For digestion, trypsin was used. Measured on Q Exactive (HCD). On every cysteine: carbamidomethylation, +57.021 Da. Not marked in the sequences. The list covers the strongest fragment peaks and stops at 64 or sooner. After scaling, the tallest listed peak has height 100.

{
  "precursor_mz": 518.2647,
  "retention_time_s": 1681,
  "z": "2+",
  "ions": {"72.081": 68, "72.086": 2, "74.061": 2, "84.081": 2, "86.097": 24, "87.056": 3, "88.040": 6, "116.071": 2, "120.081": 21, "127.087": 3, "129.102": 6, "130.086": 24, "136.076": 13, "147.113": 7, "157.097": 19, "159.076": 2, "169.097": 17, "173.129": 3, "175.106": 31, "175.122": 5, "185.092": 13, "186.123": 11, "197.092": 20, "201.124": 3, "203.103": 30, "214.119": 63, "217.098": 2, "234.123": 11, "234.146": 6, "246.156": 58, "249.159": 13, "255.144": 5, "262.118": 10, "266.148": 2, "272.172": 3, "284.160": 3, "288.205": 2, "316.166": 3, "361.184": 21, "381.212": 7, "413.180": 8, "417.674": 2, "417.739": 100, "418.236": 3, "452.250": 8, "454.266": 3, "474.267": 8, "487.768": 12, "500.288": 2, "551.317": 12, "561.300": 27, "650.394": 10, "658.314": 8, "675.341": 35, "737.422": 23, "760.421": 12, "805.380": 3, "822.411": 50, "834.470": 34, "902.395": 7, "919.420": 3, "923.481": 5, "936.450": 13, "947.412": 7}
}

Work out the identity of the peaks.
175.122 -> y1 +R | 246.156 -> y2 +A | 474.267 -> y4 +LD | 561.300 -> y5 +S | 822.411 -> y7 +FN | 936.450 -> y8 +N | 214.119 -> b2 +VN | 361.184 -> b3 +F | 675.341 -> b6 +NSL | 805.380 -> y7-NH3 | 919.420 -> y8-NH3 | 197.092 -> b2-NH3 | 658.314 -> b6-NH3 | 186.123 -> a2 | 173.129 -> internal-SL-CO | 201.124 -> internal-SL | 234.123 -> internal-NF-CO | 262.118 -> internal-NF | 72.081 -> imm V | 86.097 -> imm L/I | 87.056 -> imm N | 88.040 -> imm D | 120.081 -> imm F

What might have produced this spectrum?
{"VNFNSLDAR": 0.99}

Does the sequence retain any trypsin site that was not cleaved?
The peptide contains none.

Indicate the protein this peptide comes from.
Uncharacterized protein (PSYICH_LOCUS1702, A0A9P0CBI3), residues 79 to 87 (shared; other genes: 1).

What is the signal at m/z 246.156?
m/z 246.156 is labelled y2, which refers to the last 2 residues (AR), charge 1+.

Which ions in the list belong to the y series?
y1, y2, y4, y5, y7 and y8.